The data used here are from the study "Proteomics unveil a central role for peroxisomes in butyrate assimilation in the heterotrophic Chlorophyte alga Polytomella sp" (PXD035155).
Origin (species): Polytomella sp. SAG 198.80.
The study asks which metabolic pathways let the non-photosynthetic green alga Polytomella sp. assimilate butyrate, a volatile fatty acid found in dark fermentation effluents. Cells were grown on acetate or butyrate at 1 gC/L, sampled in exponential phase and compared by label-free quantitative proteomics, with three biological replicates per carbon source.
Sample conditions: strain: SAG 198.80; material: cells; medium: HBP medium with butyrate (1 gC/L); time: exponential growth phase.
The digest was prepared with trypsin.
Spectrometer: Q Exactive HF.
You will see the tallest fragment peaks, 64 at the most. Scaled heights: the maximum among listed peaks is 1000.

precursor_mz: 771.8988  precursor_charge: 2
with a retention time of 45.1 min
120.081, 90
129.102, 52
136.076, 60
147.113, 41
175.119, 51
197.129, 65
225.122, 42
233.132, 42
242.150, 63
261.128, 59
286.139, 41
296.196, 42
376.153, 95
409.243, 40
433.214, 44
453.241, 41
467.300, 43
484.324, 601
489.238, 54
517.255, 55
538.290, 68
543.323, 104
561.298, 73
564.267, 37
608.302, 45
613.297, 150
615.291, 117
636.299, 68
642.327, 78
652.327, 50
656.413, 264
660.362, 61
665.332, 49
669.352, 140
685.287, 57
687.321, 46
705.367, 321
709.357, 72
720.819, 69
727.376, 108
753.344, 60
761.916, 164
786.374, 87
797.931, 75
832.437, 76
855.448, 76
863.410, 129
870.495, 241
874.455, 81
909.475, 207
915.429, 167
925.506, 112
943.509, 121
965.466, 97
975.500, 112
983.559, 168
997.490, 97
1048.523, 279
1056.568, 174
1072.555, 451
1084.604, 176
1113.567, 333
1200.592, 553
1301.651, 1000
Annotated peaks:
175.12: y1+
484.32: y4+
909.48: y7+
1056.57: y8+
1113.57: y9+
1200.59: y10+
1301.65: y11+
242.15: b2+
467.30: y4-NH3+
642.33: y11-H2O++
225.12: b2-NH3+
376.15: int. YDP
120.08: immonium F
136.08: immonium Y
Ranking:
#1 LQTSGFFYDPVLR 99%
Formula: C73H107N17O20; Error: -3.1 ppm; Explained intensity: 39%; Backbone bonds with an ion: 7 of 12; Source protein: Radial spoke protein 3 (PPAR00522_LOCUS11079, A0A7S0YGA2); Location: 260-272; Measured neutral mass: 1541.783 Da; Stretches of unproven order: L1-Q2, F7-D9, P10-L12